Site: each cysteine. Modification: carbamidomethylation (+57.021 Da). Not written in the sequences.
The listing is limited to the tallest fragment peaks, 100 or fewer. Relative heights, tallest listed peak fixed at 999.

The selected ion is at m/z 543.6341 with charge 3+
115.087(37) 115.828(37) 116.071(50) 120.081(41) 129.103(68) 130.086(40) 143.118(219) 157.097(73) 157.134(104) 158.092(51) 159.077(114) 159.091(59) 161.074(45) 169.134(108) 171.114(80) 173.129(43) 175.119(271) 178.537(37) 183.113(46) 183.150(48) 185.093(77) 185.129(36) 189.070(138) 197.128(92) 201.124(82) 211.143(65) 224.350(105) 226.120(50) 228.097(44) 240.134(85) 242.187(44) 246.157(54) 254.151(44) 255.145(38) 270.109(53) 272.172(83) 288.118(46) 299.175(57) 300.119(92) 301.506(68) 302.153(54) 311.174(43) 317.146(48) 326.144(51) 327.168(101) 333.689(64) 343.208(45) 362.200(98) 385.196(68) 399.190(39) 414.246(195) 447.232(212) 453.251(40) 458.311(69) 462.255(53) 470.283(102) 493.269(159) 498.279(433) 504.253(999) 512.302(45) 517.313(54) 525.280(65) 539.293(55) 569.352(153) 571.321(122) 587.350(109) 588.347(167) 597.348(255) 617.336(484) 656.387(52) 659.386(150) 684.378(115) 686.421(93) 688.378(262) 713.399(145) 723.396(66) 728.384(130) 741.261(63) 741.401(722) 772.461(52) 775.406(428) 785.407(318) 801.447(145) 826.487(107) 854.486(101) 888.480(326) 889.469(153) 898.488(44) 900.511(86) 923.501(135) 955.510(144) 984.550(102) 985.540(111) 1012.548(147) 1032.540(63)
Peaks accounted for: y1 (175.119); y2 (246.157); y4 (447.232); y5 (504.253); y6 (617.336); y7 (688.378); y8 (775.406); y11 (1032.540); b5 (385.196); b6 (498.279); b7 (597.348); b7 2+ (299.175); b8 (684.378); b9 (741.401); b10 (854.486); b12 (1012.548); y1-NH3 (158.092); y17-NH3 2+ (728.384); b8-H2O 2+ (333.689); b9-H2O (723.396); b9-H2O 2+ (362.200); b11-H2O (923.501); b11-H2O 2+ (462.255); a6 (470.283); a7 (569.352); a8 (656.387); a10 (826.487); int(GL-CO) (143.118); int(AI-CO) (157.134); int(SA) (159.077); int(GL) (171.114); int(LS-CO) (173.129); int(LS-H2O) (183.113); int(AI) (185.129); int(LS) (201.124)
Proposed sequence: RGGGGLVSGLSAIGSNAR (high, 99%)
Modifications: none | Chemical formula: C66H117N25O23 | Mass error: +3.1 ppm | Matched intensity: 55% | Bonds covered: 12 of 17 | From protein: Trehalose-6-phosphate synthase (OGH68_16450, A0ABY6I7E3) | Residues: 31-48 | Protein's organism: Streptomyces peucetius | Neutral mass: 1627.880 Da
Likely interfering peptide: MGLGWQAAPR [z=2] - b2 (189.070); y2 (272.172); b3 (302.153); y3 (343.208); y4 (414.246); y7 (785.407); y8 (898.488); y9 (955.510)

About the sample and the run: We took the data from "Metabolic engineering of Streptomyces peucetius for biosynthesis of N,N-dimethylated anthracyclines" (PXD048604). The sample derives from Streptomyces peucetius subsp. caesius. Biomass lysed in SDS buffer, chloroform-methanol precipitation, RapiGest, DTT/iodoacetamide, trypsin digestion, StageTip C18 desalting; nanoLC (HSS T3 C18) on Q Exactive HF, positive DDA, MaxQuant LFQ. For digestion, trypsin was used. Instrument used: Q Exactive HF. Fragmentation used: HCD.